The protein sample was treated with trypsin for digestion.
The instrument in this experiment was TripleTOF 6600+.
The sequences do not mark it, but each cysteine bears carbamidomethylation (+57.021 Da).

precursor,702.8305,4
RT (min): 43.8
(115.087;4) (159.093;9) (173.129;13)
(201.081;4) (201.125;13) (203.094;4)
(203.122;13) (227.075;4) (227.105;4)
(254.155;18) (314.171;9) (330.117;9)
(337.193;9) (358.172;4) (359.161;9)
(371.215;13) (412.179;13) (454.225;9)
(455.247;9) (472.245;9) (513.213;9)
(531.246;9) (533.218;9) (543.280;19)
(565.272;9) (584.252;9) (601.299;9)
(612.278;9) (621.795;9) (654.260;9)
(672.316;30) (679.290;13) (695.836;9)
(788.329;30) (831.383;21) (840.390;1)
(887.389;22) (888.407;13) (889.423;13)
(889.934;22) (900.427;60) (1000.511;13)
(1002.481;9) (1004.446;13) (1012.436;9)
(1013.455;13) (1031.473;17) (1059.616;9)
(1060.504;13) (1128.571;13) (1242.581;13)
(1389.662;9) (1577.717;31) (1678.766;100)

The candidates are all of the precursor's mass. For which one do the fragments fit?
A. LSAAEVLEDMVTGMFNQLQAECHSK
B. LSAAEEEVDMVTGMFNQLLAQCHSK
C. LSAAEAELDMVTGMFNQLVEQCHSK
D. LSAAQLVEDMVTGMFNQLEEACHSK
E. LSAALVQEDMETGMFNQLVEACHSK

(C)

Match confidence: confident, 99%
Peak assignments: a2 at 173.129, b2 at 201.125, internal AEL at 314.171, b5-H2O at 454.225, b5 at 472.245, b6 at 543.280, y10²⁺ at 621.795, b7 at 672.316, y6 at 788.329, y14-NH3²⁺ at 831.383, y7 at 887.389, y15²⁺ at 889.423, b9 at 900.427, y17²⁺ at 1012.436, b10-H2O at 1013.455, b10 at 1031.473, y18-NH3²⁺ at 1060.504, y10 at 1242.581, y11 at 1389.662, y13 at 1577.717, y14 at 1678.766